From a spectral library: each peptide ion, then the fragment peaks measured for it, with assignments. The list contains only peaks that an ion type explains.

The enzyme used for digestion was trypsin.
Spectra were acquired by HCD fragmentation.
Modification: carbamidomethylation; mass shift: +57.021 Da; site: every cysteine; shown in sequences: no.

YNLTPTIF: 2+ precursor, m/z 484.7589
70.066	17	immonium P
74.061	5	immonium T
86.097	100	immonium L/I
87.056	2	immonium N
120.081	63	immonium F
136.076	18	immonium Y
166.086	55	y1
171.113	4	internal TP-CO
181.097	7	internal TP-H2O
187.144	2	internal LT-CO
197.129	1	internal LT-H2O
199.108	7	internal TP
200.140	1	internal NL-CO
215.139	5	internal LT
228.134	2	internal NL
250.119	1	a2
261.087	2	b2-NH3
278.113	16	b2
279.172	3	y2
294.181	3	internal LTP-H2O
311.171	2	internal NLT-H2O
312.192	2	internal LTP
329.181	2	internal NLT
391.197	7	b3
459.264	1	y4-H2O
474.235	4	b4-H2O
475.216	2	b4-NH3
477.274	1	y4
492.245	9	b4
672.336	2	b6-H2O
673.323	1	b6-NH3
Posterior probability: 95%